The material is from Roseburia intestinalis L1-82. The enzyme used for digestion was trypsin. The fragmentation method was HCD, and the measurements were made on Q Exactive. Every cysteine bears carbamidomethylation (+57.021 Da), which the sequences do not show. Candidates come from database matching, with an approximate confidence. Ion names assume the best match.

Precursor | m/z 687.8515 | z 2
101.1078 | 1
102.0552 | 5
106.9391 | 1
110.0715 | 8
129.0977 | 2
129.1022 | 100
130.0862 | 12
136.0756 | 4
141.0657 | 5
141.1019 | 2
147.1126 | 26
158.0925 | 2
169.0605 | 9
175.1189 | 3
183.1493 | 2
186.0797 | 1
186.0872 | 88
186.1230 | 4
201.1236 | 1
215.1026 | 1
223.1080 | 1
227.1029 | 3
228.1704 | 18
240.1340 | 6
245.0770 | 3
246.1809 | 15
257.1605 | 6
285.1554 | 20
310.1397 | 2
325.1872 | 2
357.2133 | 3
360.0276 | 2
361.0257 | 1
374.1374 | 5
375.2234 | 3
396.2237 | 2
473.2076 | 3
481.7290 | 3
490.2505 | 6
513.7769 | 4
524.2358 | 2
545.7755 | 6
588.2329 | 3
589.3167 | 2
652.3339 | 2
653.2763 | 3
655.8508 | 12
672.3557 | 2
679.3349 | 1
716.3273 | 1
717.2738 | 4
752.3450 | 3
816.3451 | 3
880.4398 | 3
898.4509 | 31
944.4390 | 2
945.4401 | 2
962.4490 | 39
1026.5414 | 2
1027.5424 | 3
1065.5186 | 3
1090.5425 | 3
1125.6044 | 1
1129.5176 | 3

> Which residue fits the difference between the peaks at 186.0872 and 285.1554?
A difference of 99.0682 is observed; it matches valine (V), residue mass 99.0684.

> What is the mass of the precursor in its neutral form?
Take the m/z, subtract 1.00728, multiply what remains by 2, and you get 1373.688 Da.

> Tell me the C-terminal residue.
Lysine [K].

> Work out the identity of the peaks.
{"147.11": "y(1)", "246.18": "y(2)", "375.22": "y(3)", "490.25": "y(4)", "589.32": "y(5)", "962.45": "y(8)", "481.73": "y(8)(2+)", "1090.54": "y(9)", "545.78": "y(9)(2+)", "652.33": "y(11)(2+)", "186.09": "b(2)", "285.16": "b(3)", "1129.52": "b(10)", "129.10": "y(1)-H2O", "130.09": "y(1)-NH3", "228.17": "y(2)-H2O", "357.21": "y(3)-H2O", "672.36": "y(6)-CH4SO", "898.45": "y(8)-CH4SO", "944.44": "y(8)-H2O", "1026.54": "y(9)-CH4SO", "513.78": "y(9)-CH4SO(2+)", "169.06": "b(2)-NH3", "396.22": "b(4)-NH3", "1065.52": "b(10)-CH4SO", "158.09": "a(2)", "257.16": "a(3)", "655.85": "precursor-CH4SO(2+)", "679.33": "precursor-NH3(2+)", "215.10": "internal-VD", "227.10": "internal-PE", "245.08": "internal-DE", "374.14": "internal-PEM[+15.9949]", "473.21": "internal-PEM[+15.9949]V", "588.23": "internal-PEM[+15.9949]VD", "717.27": "internal-PEM[+15.9949]VDE", "101.11": "immonium K", "102.06": "immonium E", "945.44": "y(8)-H2O 13C", "1027.54": "y(9)-CH4SO 13C"}

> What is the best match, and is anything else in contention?
ANVKPEM[+15.9949]VDEVK (prob. 99%)

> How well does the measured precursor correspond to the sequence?
Since the calculated m/z is 687.8503, the error works out to +1.7 ppm.

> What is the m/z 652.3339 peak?
m/z 652.3339 represents y(11)(2+), namely the last 11 residues (NVKPEMVDEVK), charge 2+.

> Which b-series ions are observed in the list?
b2, b3 and b10.

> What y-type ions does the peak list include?
y1, y2, y3, y4, y5, y8, y9 and y11.